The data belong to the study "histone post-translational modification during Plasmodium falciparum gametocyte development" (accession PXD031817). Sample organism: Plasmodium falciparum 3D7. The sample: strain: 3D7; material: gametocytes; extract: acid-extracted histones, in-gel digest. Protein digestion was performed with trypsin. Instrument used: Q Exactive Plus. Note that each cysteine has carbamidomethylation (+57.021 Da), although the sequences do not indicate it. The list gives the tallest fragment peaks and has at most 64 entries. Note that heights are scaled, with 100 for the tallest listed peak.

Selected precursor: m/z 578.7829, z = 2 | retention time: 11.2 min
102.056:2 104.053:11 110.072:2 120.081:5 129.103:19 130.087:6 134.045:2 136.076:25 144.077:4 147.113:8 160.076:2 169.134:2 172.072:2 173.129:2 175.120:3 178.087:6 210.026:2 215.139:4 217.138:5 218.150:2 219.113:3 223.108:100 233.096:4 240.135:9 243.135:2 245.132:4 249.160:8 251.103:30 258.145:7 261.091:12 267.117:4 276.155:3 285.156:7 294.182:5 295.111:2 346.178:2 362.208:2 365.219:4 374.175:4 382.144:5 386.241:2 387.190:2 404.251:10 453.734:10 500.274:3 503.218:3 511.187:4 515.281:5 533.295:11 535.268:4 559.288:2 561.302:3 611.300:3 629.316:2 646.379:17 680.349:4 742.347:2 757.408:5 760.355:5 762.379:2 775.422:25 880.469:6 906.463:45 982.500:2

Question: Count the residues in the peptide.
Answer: A total of 9 residues.

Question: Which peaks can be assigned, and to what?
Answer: y1 147.11, y2 276.16, y3 404.25, y4 533.30, y5 646.38, y6 775.42, y7 906.46, y7++ 453.73, y8++ 535.27, b2 251.10, b3 382.14, b4 511.19, y1-H2O 129.10, y1-NH3 130.09, y2-H2O 258.15, y3-H2O 386.24, y4-H2O 515.28, y6-H2O 757.41, b2-H2O 233.10, a2 223.11, int EI-CO 215.14, int EI 243.14, int ME 261.09, int YM-CO 267.12, int YM 295.11, int MEI 374.18, int EKE 387.19, int EIEK 500.27, int MEIE 503.22, E immonium 102.06, M immonium 104.05, Y immonium 136.08

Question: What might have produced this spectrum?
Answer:
* SYMEIEKEK	secure

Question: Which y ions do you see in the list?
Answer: y1, y2, y3, y4, y5, y6, y7 and y8.

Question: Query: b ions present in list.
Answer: b2, b3 and b4.

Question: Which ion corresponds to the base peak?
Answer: m/z 223.108 is labelled a2, which refers to the first 2 residues (SY), charge 1+, minus CO.

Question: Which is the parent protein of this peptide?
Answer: Uncharacterized protein (PF3D7_1011500, Q8IJT0), residues 143 to 151.